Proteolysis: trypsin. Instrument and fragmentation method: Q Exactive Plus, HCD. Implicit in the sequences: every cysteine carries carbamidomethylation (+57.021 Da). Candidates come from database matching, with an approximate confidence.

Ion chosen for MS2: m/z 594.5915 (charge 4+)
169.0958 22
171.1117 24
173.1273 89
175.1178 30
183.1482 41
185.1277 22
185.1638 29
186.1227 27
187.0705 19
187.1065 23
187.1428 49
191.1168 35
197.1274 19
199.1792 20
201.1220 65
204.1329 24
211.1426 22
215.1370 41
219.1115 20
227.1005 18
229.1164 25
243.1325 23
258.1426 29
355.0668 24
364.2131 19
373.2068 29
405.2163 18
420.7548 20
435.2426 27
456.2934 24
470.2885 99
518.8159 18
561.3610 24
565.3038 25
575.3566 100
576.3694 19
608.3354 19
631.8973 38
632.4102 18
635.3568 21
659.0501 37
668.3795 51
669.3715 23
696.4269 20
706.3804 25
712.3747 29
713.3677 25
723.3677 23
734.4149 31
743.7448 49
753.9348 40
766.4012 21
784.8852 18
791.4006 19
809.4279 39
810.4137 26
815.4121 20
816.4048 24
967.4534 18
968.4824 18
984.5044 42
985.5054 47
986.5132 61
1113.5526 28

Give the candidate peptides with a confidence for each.
ARRITELVPLLEDGSRPVPEK
Confidence: high

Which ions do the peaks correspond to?
187.1065 = y3²⁺, 258.1426 = y2-H2O, 364.2131 = b6²⁺, 373.2068 = y3, 420.7548 = b7²⁺, 435.2426 = y8²⁺, 470.2885 = b8²⁺, 518.8159 = b9²⁺, 575.3566 = b10²⁺, 631.8973 = b11²⁺, 635.3568 = b17³⁺, 668.3795 = b18³⁺, 696.4269 = b12²⁺, 743.7448 = b20³⁺, 753.9348 = b13²⁺, 984.5044 = y9, 985.5054 = y9 isotope, 1113.5526 = y10

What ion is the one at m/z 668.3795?
The ion b18³⁺ accounts for m/z 668.3795: the first 18 residues (ARRITELVPLLEDGSRPV), charge 3+.

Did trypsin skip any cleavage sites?
2: after R2 and R3.

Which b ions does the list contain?
b6, b7, b8, b9, b10, b11, b12, b13, b17, b18 and b20.